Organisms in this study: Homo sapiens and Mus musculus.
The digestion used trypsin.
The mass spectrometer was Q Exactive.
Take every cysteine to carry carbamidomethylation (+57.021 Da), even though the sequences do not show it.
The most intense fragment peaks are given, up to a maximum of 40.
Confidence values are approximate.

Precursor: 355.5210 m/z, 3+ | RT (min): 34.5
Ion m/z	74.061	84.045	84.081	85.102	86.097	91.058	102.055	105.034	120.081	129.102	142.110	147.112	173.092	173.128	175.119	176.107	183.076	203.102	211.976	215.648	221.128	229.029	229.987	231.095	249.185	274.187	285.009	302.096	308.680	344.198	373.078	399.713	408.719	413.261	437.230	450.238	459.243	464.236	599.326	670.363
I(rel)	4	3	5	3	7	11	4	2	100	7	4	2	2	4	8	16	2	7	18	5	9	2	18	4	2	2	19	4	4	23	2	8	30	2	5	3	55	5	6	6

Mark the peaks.
m/z 175.119: y1 +R
m/z 274.187: y2 +V
m/z 215.648: y3^2 +R
m/z 308.680: y5^2 +GE
m/z 344.198: y6^2 +A
m/z 408.719: y7^2 +E
m/z 459.243: y8^2 +T
m/z 413.261: y3-NH3
m/z 599.326: y5-NH3
m/z 670.363: y6-NH3
m/z 399.713: y7-H2O^2
m/z 450.238: y8-H2O^2
m/z 221.128: a2
m/z 203.102: TE-CO internal
m/z 231.095: TE internal
m/z 74.061: immonium T
m/z 84.045: immonium E-H2O
m/z 102.055: immonium E
m/z 120.081: immonium F

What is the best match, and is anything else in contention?
FTEAGERVR
Probability correct: 99%

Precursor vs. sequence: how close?
Computed m/z 355.5210, giving +0.1 ppm error.

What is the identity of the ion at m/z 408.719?
At m/z 408.719 the ion is y7^2, which denotes the last 7 residues (EAGERVR), charge 2+.

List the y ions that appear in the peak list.
y1, y2, y3, y5, y6, y7 and y8.

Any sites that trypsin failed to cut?
1 left uncut: after R7.